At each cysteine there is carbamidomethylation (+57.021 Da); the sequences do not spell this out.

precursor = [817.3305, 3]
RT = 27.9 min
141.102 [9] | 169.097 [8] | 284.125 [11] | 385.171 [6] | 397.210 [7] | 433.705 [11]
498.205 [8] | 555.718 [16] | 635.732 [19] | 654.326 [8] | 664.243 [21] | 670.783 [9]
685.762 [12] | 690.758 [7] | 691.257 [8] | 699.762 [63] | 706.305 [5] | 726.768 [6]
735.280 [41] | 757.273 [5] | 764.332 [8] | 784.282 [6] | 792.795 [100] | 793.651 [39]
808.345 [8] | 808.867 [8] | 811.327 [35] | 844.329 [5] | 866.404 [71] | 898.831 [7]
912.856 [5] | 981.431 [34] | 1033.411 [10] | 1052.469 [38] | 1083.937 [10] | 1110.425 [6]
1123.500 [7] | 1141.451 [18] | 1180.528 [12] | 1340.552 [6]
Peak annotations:
397.210 y3 +SYK
654.326 y5 +WA
866.404 y7 +PD
433.705 y7²⁺
981.431 y8 +D
1052.469 y9 +A
1123.500 y10 +A
1180.528 y11 +G
1340.552 y12 +C
670.783 y12²⁺
1033.411 y19²⁺
1083.937 y20²⁺ +T
1141.451 y21²⁺ +D
793.651 y22³⁺ +P
169.097 b2 +AP
284.125 b3 +D
385.171 b4 +T
764.332 b8
498.205 b10²⁺ +CA
1110.425 b11 +D
555.718 b11²⁺
635.732 b12²⁺ +C
664.243 b13²⁺ +G
699.762 b14²⁺ +A
735.280 b15²⁺ +A
792.795 b16²⁺ +D
898.831 b18²⁺ +PD
690.758 b14-H2O²⁺
726.768 b15-NH3²⁺
784.282 b16-NH3²⁺
141.102 a2
811.327 prec-H2O³⁺
691.257 b14-H2O²⁺ isotope
ID: APDTGNAHCADCGAADPDWASYK [99%]
Modifications: only the fixed ones
Bonds covered: 14 of 22
Observed mass: 2448.970 Da

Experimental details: Conditions of this sample: run type: standard. The experiment used HCD for fragmentation. Source: synthetic peptides.